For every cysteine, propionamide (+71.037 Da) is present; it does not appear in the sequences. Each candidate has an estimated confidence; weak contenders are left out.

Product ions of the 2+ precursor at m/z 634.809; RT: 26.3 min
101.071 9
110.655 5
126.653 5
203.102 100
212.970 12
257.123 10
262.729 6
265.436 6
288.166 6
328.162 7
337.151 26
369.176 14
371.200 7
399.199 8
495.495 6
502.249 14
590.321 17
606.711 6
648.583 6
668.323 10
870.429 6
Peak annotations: y2 at 203.10, y5 at 502.25, y9 at 870.43, b3 at 257.12, b4 at 328.16, b5 at 399.20, a2 at 101.07, a5 at 371.20, APAE internal at 369.18
Call: AGQAAPAEAPTTPS
Probability: 90%
Runners-up: n/a
Theoretical neutral mass: 1267.6044 Da; Explained intensity: 61%; Bond coverage: 5 of 13; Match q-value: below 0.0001; Stretches of unproven order: A1-Q3, P6-A9, P10-T12, P13-S14

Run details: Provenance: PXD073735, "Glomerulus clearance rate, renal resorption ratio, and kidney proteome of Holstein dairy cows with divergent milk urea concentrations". The sample was taken from Bos taurus. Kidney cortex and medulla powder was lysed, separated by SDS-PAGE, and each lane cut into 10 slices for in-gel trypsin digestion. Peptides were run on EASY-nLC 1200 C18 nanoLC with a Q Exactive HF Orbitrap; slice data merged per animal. Experimental condition: strain: German Holstein; material: kidney cortex and medulla; medium: total mixed ration, 15% crude protein. The protease used was trypsin. Recorded on Q Exactive HF.